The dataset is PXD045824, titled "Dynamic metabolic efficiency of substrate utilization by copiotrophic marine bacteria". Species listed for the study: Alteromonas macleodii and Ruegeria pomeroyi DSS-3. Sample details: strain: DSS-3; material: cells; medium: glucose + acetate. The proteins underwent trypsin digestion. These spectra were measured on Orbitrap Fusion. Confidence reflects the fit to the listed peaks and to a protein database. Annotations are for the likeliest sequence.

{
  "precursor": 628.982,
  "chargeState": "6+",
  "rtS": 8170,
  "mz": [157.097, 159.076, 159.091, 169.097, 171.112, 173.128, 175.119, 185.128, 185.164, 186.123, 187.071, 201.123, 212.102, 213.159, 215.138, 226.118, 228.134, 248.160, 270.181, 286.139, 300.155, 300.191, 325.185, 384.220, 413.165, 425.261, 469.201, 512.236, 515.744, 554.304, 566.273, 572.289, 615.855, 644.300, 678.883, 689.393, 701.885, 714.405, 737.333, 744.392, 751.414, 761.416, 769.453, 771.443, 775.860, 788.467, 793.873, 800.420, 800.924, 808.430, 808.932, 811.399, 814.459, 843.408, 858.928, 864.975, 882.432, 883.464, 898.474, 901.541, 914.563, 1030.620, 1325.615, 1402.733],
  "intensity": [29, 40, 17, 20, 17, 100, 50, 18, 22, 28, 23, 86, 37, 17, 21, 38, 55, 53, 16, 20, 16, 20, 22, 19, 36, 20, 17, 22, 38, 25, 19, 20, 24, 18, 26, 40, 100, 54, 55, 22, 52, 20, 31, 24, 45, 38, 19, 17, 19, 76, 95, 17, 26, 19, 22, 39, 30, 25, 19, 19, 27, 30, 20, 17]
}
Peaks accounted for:
y1 +R 175.119
y3 +LH 425.261
y4 +E 554.304
y7 +DNV 882.432
y12 1325.615
y14^2 +PQ 775.860
a2 215.138
Leading candidate: ELDTQLSELLAGLPNLPAEDVPQGADEADNVELHR, 0.60 or something unlisted, 0.40
Probably mixed in: GVINVGDSIEIVGIRDTK/3 at m/z 629.02, with b2 157.097, y2 248.160, b3 270.181, b4 384.220, y6 689.393, y8 901.541